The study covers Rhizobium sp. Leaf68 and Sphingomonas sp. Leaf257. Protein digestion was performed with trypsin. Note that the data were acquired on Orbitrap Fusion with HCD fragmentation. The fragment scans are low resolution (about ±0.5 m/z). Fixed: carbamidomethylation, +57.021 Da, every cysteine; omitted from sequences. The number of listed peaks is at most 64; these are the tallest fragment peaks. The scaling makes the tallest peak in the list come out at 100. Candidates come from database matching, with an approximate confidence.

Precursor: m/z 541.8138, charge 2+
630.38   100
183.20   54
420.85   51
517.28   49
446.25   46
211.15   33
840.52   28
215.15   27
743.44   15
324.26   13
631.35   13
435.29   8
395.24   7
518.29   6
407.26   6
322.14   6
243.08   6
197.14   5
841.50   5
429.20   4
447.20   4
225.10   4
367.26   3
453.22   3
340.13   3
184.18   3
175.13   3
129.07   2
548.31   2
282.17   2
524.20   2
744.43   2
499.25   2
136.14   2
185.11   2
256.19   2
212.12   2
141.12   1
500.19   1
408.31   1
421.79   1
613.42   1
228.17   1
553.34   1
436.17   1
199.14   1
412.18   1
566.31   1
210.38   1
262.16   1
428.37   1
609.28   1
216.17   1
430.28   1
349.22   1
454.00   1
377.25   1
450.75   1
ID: ELPILAPSSR (near certain, 99%)
Modifications: none | Precursor mass error: -0.1 ppm | From protein: DsbA family protein (N4G62_03015, A0ABU5LM27) | Order not shown by the fragments: E1-L2, P7-S9
Interpreted peaks: 175.13 [y1] | 446.25 [y4] | 517.28 [y5] | 630.38 [y6] | 743.44 [y7] | 840.52 [y8] | 420.85 [y8²⁺] | 243.08 [b2] | 340.13 [b3] | 453.22 [b4] | 429.20 [y4-NH3] | 225.10 [b2-H2O] | 322.14 [b3-H2O] | 435.29 [b4-H2O] | 548.31 [b5-H2O] | 215.15 [a2] | 430.28 [y4-NH3 iso1] | 436.17 [b4-H2O iso1] | 447.20 [y4 iso1] | 518.29 [y5 iso1] | 631.35 [y6 iso1] | 744.43 [y7 iso1] | 841.50 [y8 iso1]